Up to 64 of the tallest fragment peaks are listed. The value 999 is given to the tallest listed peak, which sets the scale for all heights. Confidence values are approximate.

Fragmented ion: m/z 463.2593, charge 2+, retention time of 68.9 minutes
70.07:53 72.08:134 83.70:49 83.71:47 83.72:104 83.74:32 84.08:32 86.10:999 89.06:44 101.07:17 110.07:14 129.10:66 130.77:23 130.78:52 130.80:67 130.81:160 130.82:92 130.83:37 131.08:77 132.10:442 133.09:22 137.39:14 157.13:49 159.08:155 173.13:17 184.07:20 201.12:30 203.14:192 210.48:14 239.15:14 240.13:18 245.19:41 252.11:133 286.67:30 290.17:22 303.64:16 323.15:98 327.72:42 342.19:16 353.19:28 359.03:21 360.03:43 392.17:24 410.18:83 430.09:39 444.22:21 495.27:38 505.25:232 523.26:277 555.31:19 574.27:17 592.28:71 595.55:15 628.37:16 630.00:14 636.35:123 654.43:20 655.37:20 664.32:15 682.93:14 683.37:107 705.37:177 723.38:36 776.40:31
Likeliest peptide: NHASLISAL
Confidence in the match: 95%
PTMs: none | Error: +1.3 ppm | Cleavages seen: 7 of 8 | Species: Homo sapiens | Measured neutral mass: 924.504 Da | Stretches of unproven order: N1-H2
Fragment ions: 86.10 immonium L/I, 110.07 immonium H, 131.08 internal AS-CO, 132.10 y(1), 159.08 internal AS, 173.13 internal SL-CO, 201.12 internal SL, 203.14 y(2), 252.11 b(2), 290.17 y(3), 323.15 b(3), 353.19 b(7)-H2O^2+, 392.17 b(4)-H2O, 410.18 b(4), 495.27 a(5), 505.25 b(5)-H2O, 523.26 b(5), 636.35 b(6), 705.37 b(7)-H2O, 723.38 b(7), 776.40 b(8)-H2O

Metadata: The origin of the sample is Homo sapiens. Recorded for this sample: material: lung tumor tissue; clinical group: non-small cell lung carcinoma; extract: MHC class I immunoprecipitation (W6/32), eluted peptides. Prep note: protease digestion skipped. Measured on orbitrap.